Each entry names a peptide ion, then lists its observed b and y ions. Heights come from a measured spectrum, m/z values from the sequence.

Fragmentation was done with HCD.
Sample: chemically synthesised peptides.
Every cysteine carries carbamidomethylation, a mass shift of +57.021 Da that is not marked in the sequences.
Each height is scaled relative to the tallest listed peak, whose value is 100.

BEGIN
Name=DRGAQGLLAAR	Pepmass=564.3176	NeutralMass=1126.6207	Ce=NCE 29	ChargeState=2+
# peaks
175.1190  12 (y1)
272.1353  5 (b2)
317.1932  1 (y3)
406.2247  3 (b8^2)
430.2773  2 (y4)
441.7432  2 (b9^2)
506.8042  100 (y10^2)
585.2739  1 (b6)
600.3828  6 (y6)
698.3580  5 (b7)
728.4413  4 (y7)
811.4421  6 (b8)
856.4999  14 (y9)
882.4792  6 (b9)
953.5163  9 (b10)
END

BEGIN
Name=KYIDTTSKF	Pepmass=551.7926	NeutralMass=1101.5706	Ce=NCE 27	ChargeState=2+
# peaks
166.0863  35 (y1)
292.1656  29 (b2)
294.1812  32 (y2)
381.2133  18 (y3)
405.2496  32 (b3)
469.2531  15 (b8^2)
482.2609  12 (y4)
520.2766  35 (b4)
583.3086  41 (y5)
621.3243  9 (b5)
698.3356  47 (y6)
722.3719  26 (b6)
809.4039  74 (b7)
811.4196  85 (y7)
937.4989  24 (b8)
974.4829  100 (y8)
END

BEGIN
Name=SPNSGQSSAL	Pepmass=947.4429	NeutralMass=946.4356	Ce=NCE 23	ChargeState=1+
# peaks
386.1670  11 (b4)
443.1885  7 (b5)
505.2617  12 (y5)
562.2831  14 (y6)
571.2471  68 (b6)
649.3151  24 (y7)
658.2791  43 (b7)
745.3111  42 (b8)
763.3581  35 (y8)
816.3483  100 (b9)
860.4108  7 (y9)
END

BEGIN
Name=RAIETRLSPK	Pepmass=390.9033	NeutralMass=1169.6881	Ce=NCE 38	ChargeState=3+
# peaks
147.1128  17 (y1)
228.1455  17 (b2)
244.1656  15 (y2)
331.1976  3 (y3)
341.2296  24 (b3)
364.2141  100 (b6^2)
420.7561  22 (b7^2)
464.2722  35 (b8^2)
470.2722  33 (b4)
512.7985  6 (b9^2)
571.3198  14 (b5)
830.4730  3 (y7)
840.5050  6 (b7)
END

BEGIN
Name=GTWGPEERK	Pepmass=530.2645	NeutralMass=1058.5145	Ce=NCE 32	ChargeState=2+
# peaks
147.1128  8 (y1)
159.0764  9 (b2)
303.2139  8 (y2)
329.6796  18 (y5^2)
345.1557  2 (b3)
358.1903  13 (y6^2)
402.1772  4 (b4)
432.2565  11 (y3)
451.2299  52 (y7^2)
457.2118  1 (b8^2)
501.7538  7 (y8^2)
561.2991  3 (y4)
658.3519  59 (y5)
715.3734  100 (y6)
901.4526  21 (y7)
END

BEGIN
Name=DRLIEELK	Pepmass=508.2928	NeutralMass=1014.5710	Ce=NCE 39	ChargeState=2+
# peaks
147.1128  59 (y1)
260.1969  27 (y2)
272.1353  13 (b2)
314.1767  1 (b5^2)
385.2194  13 (b3)
389.2395  2 (y3)
450.7793  6 (y7^2)
498.3035  25 (b4)
518.2820  3 (y4)
627.3461  68 (b5)
631.3661  1 (y5)
744.4502  3 (y6)
756.3887  100 (b6)
869.4727  8 (b7)
END

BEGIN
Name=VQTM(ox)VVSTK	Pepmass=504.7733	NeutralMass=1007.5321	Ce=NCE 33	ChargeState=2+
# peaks
147.1128  16 (y1)
228.1343  43 (b2)
248.1605  11 (y2)
329.1819  6 (b3)
335.1925  51 (y3)
340.6860  2 (y6^2)
391.2098  4 (y7^2)
434.2609  33 (y4)
476.2173  3 (b4)
533.3293  26 (y5)
575.2858  3 (b5)
680.3647  19 (y6)
781.4124  100 (y7)
909.4710  12 (y8)
END

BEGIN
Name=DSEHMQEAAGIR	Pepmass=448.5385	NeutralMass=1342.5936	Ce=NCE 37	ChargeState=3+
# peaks
175.1190  75 (y1)
203.0663  3 (b2)
288.2030  6 (y2)
345.2245  68 (y3)
416.2616  100 (y4)
469.1678  33 (b4)
487.2987  55 (y5)
506.7533  3 (y9^2)
600.2083  18 (b5)
616.3413  23 (y6)
728.2668  20 (b6)
744.3999  10 (y7)
857.3094  5 (b7)
875.4404  13 (y8)
END

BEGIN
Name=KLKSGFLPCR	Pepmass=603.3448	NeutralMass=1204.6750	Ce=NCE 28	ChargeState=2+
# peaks
175.1190  18 (y1)
242.1863  23 (b2)
370.2813  19 (b3)
432.2024  24 (y3)
482.7553  81 (y8^2)
539.2973  31 (y9^2)
545.2864  12 (y4)
661.4032  3 (b6)
692.3549  8 (y5)
749.3763  29 (y6)
774.4872  11 (b7)
836.4083  100 (y7)
964.5033  43 (y8)
1031.5707  4 (b9)
1077.5874  21 (y9)
END

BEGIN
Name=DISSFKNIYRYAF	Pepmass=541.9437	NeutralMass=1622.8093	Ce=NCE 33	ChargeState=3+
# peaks
166.0863  91 (y1)
229.1183  43 (b2)
237.1234  8 (y2)
316.1503  6 (b3)
400.1867  1 (y3)
537.7902  19 (y8^2)
556.2878  15 (y4)
611.3244  16 (y9^2)
612.8222  2 (b10^2)
654.8404  11 (y10^2)
698.3564  100 (y11^2)
719.3511  49 (y5)
792.3887  6 (b7)
832.4352  21 (y6)
946.4781  44 (y7)
1074.5731  9 (y8)
1221.6415  2 (y9)
END

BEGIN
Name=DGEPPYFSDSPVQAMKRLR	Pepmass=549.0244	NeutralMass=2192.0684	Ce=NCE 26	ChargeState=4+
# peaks
173.0557  7 (b2)
175.1190  2 (y1)
302.0983  12 (b3)
366.8903  6 (y9^3)
395.9010  3 (y10^3)
399.1510  2 (b4)
451.7713  3 (y7^2)
463.2540  1 (y12^3)
496.2038  3 (b5)
501.3055  2 (y8^2)
512.2768  3 (y13^3)
549.8318  18 (y9^2)
593.3479  11 (y10^2)
598.9822  9 (y15^3)
631.3331  100 (y16^3)
650.8613  10 (y11^2)
659.2672  6 (b6)
674.3473  1 (y17^3)
694.3774  19 (y12^2)
767.9116  8 (y13^2)
806.3356  2 (b7)
849.4432  1 (y14^2)
897.9696  1 (y15^2)
END

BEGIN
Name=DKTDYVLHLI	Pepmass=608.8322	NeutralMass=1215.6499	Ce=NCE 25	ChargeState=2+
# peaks
132.1019  4 (y1)
244.1292  49 (b2)
245.1860  30 (y2)
345.1768  15 (b3)
382.2449  34 (y3)
460.2038  15 (b4)
486.7429  100 (b8^2)
495.3289  17 (y4)
543.2849  72 (b9^2)
551.3188  26 (y9^2)
594.3973  9 (y5)
623.2672  62 (b5)
722.3356  9 (b6)
757.4607  13 (y6)
835.4196  17 (b7)
872.4876  19 (y7)
972.4785  17 (b8)
973.5353  53 (y8)
END

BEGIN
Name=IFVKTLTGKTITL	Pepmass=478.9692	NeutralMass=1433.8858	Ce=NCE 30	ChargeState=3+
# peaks
132.1019  76 (y1)
261.1598  82 (b2)
360.2282  7 (b3)
494.8131  10 (b9^2)
538.3397  84 (y10^2)
545.3370  32 (b10^2)
575.3763  10 (y5)
587.8739  70 (y11^2)
589.3708  19 (b5)
632.3978  50 (y6)
652.4028  30 (b12^2)
661.4081  100 (y12^2)
702.4549  10 (b6)
733.4454  50 (y7)
846.5295  32 (y8)
947.5771  58 (y9)
1075.6721  14 (y10)
1089.6666  15 (b10)
END

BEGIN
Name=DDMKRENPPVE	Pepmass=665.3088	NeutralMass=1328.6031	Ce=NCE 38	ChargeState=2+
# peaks
148.0604  47 (y1)
231.0612  23 (b2)
247.1288  12 (y2)
344.1816  47 (y3)
388.1738  6 (b6^2)
441.2344  100 (y4)
445.1953  19 (b7^2)
493.7216  97 (b8^2)
542.2480  36 (b9^2)
550.2819  3 (y9^2)
591.7822  9 (b10^2)
646.2977  8 (b5)
775.3403  16 (b6)
840.4210  10 (y7)
889.3832  79 (b7)
968.5160  4 (y8)
986.4360  24 (b8)
END